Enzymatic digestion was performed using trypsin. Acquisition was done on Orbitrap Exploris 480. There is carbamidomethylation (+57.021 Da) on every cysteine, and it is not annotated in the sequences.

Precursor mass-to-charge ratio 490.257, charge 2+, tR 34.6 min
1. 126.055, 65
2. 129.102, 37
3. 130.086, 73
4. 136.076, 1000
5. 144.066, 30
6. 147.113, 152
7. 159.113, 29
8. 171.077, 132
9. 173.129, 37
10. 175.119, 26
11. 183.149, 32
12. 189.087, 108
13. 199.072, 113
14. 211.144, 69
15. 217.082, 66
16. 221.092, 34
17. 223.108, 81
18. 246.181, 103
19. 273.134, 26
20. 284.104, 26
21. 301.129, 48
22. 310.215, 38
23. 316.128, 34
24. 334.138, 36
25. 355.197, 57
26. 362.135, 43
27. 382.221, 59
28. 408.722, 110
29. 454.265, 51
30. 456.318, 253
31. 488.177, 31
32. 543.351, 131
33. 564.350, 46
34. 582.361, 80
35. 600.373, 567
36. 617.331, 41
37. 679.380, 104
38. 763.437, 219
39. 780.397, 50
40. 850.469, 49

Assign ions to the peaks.
147.113 y1 +K | 246.181 y2 +V | 456.318 y4 +PL | 543.351 y5 +S | 600.373 y6 +G | 763.437 y7 +Y | 382.221 y7²⁺ | 850.469 y8 +S | 217.082 b2 +ES | 129.102 y1-H2O | 130.086 y1-NH3 | 582.361 y6-H2O | 199.072 b2-H2O | 362.135 b3-H2O | 189.087 a2 | 183.149 internal PL-CO | 211.144 internal PL | 221.092 internal YG | 310.215 internal PLV | 355.197 internal GSPL | 136.076 Imm-Y

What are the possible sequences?
ESYGSPLVK (confidence 99%)

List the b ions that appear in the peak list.
b2.

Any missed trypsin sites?
None.